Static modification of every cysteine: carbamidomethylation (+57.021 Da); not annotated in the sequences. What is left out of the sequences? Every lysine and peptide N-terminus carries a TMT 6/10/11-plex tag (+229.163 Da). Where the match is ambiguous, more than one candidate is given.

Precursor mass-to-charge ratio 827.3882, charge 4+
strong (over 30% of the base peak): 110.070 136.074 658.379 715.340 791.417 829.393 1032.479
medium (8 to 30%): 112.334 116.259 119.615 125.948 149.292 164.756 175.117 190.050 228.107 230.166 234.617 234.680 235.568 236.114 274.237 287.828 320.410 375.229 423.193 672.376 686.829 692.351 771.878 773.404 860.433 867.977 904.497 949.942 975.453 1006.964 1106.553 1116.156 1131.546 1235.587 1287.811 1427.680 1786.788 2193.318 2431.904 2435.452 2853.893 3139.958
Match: FWEVISDEHGIDPSGNYVGDSDLQLER
Probability: 0.99
Modifications: only the fixed ones
Elemental formula: C143[13C]4H217N36[15N]O50
Theoretical neutral mass: 3305.5680 Da
Bond coverage: 18 of 26
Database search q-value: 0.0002
Protein: Tubulin beta-3 chain (Tubb3, Q9ERD7)
Position in protein: 20-46
Taxon: Mus musculus
Peak identities:
m/z 110.070: imm(H)
m/z 136.074: imm(Y)
m/z 175.117: y1+
m/z 230.166: cleaved tag
m/z 423.193: int HGID
m/z 658.379: y5+
m/z 686.829: b9++
m/z 692.351: b3+
m/z 715.340: b10++
m/z 771.878: b11++
m/z 773.404: y6+
m/z 791.417: b4+
m/z 829.393: b12++
m/z 860.433: y7+
m/z 904.497: b5+
m/z 949.942: b15++
m/z 975.453: y8+
m/z 1006.964: b16++
m/z 1032.479: y9+
m/z 1106.553: b7+
m/z 1131.546: y10+
m/z 1235.587: b8+

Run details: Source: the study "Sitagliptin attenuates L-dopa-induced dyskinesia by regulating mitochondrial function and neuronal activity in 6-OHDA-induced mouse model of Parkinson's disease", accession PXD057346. The sample under study is from Mus musculus. Sample conditions: run type: fraction series; material: striatum; mixed conditions: vehicle + L-dopa and sitagliptin + L-dopa; fraction: fraction 11. Digestion: trypsin. MS instrument: Orbitrap Exploris 240 | fragmentation: HCD.